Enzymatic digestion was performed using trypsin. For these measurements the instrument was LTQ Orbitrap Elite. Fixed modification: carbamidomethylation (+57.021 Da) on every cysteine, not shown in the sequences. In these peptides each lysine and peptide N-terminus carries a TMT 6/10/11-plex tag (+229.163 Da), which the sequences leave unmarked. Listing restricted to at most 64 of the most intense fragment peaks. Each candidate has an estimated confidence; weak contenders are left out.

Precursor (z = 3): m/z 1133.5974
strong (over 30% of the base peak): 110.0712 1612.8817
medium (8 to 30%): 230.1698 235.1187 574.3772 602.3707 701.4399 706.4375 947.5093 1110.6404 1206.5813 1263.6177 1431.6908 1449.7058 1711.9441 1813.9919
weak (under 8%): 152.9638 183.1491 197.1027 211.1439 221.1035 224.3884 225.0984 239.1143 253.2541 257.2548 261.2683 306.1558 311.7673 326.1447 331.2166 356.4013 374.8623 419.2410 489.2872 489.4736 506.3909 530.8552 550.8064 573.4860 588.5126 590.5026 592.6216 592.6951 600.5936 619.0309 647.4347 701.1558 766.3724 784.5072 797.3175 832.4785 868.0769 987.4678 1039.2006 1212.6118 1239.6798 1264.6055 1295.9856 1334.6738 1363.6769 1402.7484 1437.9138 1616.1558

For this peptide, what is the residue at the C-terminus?
Arginine, written R.

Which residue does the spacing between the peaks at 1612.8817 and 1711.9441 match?
Difference 99.0624, in line with valine (V) (residue mass 99.0684).

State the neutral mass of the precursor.
That works out to 3397.770 Da: (m/z − 1.00728) × 3.

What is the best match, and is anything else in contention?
{"TTGIVMDSGDGVSHTVPIYEGYALPHAILR": "99%"}

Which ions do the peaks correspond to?
immonium H = 110.0712 | int PI-CO = 183.1491 | int SH-CO = 197.1027 | int PI = 211.1439 | int HT-H2O = 221.1035 | int SH = 225.0984 | whole tag = 230.1698 | int PH = 235.1187 | int HT = 239.1143 | int PHA = 306.1558 | int SHT = 326.1447 | b1 = 331.2166 | int ALPH = 419.2410 | b3 = 489.2872 | a4 = 574.3772 | b4 = 602.3707 | b5 = 701.4399 | y6 = 706.4375 | b6 = 832.4785 | b7 = 947.5093 | y10 = 1110.6404 | b10 = 1206.5813 | y11 = 1239.6798 | b11 = 1263.6177 | y12 = 1402.7484 | b13-H2O = 1431.6908 | b13 = 1449.7058 | y14 = 1612.8817 | y15 = 1711.9441

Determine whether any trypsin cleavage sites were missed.
No, none.

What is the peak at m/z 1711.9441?
Assignment for m/z 1711.9441: y15, i.e. the last 15 residues (VPIYEGYALPHAILR), charge 1+.

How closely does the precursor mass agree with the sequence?
Calculated m/z: 1133.5920; error: +4.7 ppm.

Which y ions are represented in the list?
y6, y10, y11, y12, y14 and y15.